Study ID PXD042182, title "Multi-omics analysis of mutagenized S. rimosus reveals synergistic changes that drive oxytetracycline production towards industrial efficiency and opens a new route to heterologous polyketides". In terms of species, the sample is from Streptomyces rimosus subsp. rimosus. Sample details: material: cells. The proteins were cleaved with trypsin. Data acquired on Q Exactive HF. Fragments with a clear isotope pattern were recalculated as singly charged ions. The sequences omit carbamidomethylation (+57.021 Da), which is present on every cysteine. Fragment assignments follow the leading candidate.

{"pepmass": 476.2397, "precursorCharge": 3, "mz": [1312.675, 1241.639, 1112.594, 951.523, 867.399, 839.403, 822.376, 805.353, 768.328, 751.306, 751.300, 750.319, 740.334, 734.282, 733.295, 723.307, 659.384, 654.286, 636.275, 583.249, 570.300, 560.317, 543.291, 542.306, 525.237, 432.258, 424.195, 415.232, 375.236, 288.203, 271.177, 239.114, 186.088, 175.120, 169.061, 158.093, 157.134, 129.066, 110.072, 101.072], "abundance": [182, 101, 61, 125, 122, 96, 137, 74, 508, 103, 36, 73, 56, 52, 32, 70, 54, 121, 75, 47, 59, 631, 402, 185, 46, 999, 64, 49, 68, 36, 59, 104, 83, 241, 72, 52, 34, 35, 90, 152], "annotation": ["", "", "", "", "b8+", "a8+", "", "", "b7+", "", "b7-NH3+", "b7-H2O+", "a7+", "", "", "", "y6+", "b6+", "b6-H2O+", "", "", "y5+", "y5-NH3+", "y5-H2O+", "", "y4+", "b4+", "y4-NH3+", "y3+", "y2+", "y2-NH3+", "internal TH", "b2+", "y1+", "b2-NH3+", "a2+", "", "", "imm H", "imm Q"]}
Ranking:
#1 GQTHTENVQGSLR (99%)
PTMs: none; Chemical formula: C57H95N21O22; Intensity explained: 79%; Taxon: Streptomyces rimosus; Order not shown by the fragments: G1-Q2, T3-H4, T5-E6